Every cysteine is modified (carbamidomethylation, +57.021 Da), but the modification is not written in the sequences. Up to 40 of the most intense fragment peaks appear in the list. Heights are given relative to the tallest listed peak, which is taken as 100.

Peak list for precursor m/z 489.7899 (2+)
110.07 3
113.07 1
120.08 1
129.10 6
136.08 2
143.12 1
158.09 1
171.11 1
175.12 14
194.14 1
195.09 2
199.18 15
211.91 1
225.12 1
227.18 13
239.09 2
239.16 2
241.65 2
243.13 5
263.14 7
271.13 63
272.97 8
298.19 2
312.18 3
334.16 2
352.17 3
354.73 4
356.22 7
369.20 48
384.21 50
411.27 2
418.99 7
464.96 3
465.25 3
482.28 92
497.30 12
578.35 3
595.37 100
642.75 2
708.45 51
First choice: (+42.01)-DILLIGHR
Chance of being right: 0.99
Alternative assignments: none
Mods: acetylation on the N-terminus | Error: -0.6 ppm | Stretches of unproven order: none
Fragment matches:
110.07 3 immonium H
113.07 1 ?
120.08 1 ?
129.10 6 ?
136.08 2 ?
143.12 1 int(IG-CO)
158.09 1 y1-NH3
171.11 1 int(IG)
175.12 14 y1
194.14 1 ?
195.09 2 int(GH)
199.18 15 int(IL-CO)
211.91 1 ?
225.12 1 ?
227.18 13 int(IL)
239.09 2 ?
239.16 2 ?
241.65 2 y4²⁺
243.13 5 a2
263.14 7 ?
271.13 63 b2
272.97 8 ?
298.19 2 y5²⁺
312.18 3 y2
334.16 2 ?
352.17 3 y3-NH3
354.73 4 y6²⁺
356.22 7 a3
369.20 48 y3
384.21 50 b3
411.27 2 y7²⁺
418.99 7 ?
464.96 3 ?
465.25 3 y4-NH3
482.28 92 y4
497.30 12 b4
578.35 3 y5-NH3
595.37 100 y5
642.75 2 ?
708.45 51 y6

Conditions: In terms of species, the sample is from Homo sapiens. The enzyme used for digestion was trypsin. For these spectra the fragmentation method was HCD.